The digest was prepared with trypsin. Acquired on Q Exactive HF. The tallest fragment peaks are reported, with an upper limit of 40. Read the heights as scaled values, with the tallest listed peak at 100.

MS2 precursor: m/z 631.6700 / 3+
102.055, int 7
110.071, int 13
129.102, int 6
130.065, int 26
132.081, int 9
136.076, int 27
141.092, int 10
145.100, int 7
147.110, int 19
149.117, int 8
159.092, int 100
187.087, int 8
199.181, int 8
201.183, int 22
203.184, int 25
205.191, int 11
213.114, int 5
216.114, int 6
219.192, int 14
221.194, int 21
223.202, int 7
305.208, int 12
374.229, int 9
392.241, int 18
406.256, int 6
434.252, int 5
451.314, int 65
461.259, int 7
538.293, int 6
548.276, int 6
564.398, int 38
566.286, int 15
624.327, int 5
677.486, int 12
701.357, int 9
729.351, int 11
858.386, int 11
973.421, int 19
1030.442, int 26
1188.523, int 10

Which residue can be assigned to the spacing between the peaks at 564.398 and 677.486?
gap=113.088; residue=leucine or isoleucine (L/I); residue mass=113.084

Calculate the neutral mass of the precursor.
By the relation M = (m/z − 1.00728) × 3, M is 1891.988 Da.

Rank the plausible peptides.
(+304.21)-SC(+71.04)YEDGWLIK(+304.21) - 90%

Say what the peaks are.
imm(E): 102.06
imm(Y): 136.08
imm(W): 159.09
cleaved tag: 305.21
b1: 392.24
y1: 451.31
a2: 538.29
b2-18: 548.28
y2: 564.40
b2: 566.29
y3: 677.49
a3: 701.36
b3: 729.35
b4: 858.39
b5: 973.42
b6: 1030.44

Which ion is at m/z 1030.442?
Peak m/z 1030.442 -> b6: the first 6 residues (SCYEDG), charge 1+.

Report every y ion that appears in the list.
y1, y2 and y3.